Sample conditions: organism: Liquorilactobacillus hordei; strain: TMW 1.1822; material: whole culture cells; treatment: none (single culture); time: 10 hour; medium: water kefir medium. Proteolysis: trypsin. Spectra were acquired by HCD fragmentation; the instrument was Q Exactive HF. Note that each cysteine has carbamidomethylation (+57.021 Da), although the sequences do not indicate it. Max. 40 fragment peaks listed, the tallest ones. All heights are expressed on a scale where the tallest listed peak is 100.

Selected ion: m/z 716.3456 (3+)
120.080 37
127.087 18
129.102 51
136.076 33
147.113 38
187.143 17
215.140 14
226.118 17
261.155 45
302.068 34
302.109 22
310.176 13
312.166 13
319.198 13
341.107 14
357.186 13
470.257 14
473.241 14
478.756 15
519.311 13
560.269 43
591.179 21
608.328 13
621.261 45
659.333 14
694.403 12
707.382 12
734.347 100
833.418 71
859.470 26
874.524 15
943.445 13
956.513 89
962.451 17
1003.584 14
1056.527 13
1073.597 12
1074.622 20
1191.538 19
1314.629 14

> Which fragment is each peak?
b6 734.347; y8 956.513; b7 833.418; y1-H2O 129.102; b5 621.261; y4 560.269; y1 147.113; Imm-Y 136.076; y7 859.470; b10 1191.538; b8 962.451; y8 2+ 478.756; y3 473.241; y5 659.333; y11 1314.629; y2 310.176

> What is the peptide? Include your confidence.
GRDYELVENDPSLVSYYK
Confidence: 0.99

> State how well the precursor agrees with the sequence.
m/z (calc) = 716.3479; error = -3.2 ppm.

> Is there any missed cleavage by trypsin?
The enzyme failed to cut after R2, giving a count of 1.

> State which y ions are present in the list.
y1, y2, y3, y4, y5, y7, y8 and y11.